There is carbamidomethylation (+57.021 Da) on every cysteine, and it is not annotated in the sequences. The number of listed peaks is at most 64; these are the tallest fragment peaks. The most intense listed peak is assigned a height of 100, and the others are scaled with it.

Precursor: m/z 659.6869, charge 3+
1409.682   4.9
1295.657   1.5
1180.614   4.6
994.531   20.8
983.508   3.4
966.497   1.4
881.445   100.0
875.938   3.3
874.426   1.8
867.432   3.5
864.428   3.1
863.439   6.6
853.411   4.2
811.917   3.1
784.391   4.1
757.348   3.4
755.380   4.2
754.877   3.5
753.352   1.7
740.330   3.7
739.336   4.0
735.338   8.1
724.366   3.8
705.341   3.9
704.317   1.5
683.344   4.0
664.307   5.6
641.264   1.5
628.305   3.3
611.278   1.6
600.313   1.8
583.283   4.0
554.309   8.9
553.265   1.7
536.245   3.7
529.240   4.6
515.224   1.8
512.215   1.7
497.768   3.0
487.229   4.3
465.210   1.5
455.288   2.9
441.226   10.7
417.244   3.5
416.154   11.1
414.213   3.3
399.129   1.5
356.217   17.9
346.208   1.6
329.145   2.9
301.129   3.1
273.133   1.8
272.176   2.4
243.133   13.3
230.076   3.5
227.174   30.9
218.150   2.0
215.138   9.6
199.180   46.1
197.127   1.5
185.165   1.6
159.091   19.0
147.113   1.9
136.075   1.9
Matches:
#1 ILELVDNWLPTEHAQAK	0.99
Calculated mass: 1976.0367 Da
Bond coverage: 14 of 16
Stretches of unproven order: D6-N7
Identified fragments:
881.445 y8
199.180 a2
227.174 b2
994.531 y9
159.091 immonium W
356.217 b3
243.133 int(LE)
416.154 int(DNW)
441.226 y8(2+)
215.138 int(LE-CO)
554.309 y5
863.439 y8-H2O
664.307 int(PTEHAQ)
1409.682 y12
529.240 int(DNWL)
1180.614 y10
755.380 y13(2+) 13C
784.391 y7
683.344 y6
705.341 y12(2+)
536.245 int(PTEHA)
417.244 y4
867.432 y15-NH3(2+)
754.877 y13(2+)
230.076 int(DN)
983.508 b8
875.938 y15(2+)
414.213 int(NWL)
301.129 int(NW)
864.428 y8-NH3
497.768 y9(2+)
455.288 int(LELV)
329.145 int(VDN)
218.150 y2
147.113 y1
515.224 int(VDNW)
273.133 int(NW-CO)
346.208 y3
465.210 int(PTEH)
966.497 b8-NH3

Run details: Sample from Homo sapiens. The technique used to fragment the peptides was HCD.